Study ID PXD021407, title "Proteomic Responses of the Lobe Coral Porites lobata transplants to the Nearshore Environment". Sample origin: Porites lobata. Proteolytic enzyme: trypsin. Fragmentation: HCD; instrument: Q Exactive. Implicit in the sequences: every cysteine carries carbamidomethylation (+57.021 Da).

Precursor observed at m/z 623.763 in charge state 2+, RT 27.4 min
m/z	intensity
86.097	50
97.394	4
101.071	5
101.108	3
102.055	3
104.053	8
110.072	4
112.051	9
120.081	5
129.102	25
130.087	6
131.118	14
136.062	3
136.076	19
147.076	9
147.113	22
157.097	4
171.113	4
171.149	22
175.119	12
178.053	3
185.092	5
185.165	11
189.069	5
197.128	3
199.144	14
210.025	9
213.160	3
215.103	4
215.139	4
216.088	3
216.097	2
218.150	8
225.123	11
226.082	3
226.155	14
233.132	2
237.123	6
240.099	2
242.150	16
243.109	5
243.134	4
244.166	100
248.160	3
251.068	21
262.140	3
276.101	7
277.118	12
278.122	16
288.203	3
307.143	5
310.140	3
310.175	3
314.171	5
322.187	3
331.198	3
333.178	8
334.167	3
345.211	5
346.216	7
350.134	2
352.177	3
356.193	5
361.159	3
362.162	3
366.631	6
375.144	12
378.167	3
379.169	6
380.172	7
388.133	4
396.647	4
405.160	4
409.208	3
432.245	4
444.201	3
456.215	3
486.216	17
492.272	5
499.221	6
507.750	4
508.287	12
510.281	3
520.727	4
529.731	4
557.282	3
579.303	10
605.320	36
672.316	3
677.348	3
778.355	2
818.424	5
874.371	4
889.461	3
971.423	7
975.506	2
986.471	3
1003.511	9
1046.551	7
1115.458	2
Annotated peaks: 86.097 [imm L/I] | 101.108 [imm K] | 104.053 [imm M] | 110.072 [imm H] | 129.102 [y1-H2O] | 130.087 [y1-NH3] | 147.113 [y1] | 189.069 [b2] | 276.101 [b3] | 307.143 [y2] | 444.201 [y3] | 486.216 [y8^2] | 520.727 [y9-H2O^2] | 529.731 [y9^2] | 672.316 [y5] | 874.371 [y7] | 971.423 [y8]
Match: MGSPSDLDHCK
Match probability: 0.95
Mods: only the fixed ones | Chemical formula: C49H79N15O19S2 | Backbone bonds with an ion: 7 of 10 | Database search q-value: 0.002 | From protein: PurE domain-containing protein (PLOB_00032840, A0ABN8P379) | Position in protein: 269-279 | Peptide ends: one end was not made by the enzyme | Residues the ladder does not order: M1-G2, S5-D6, L7-D8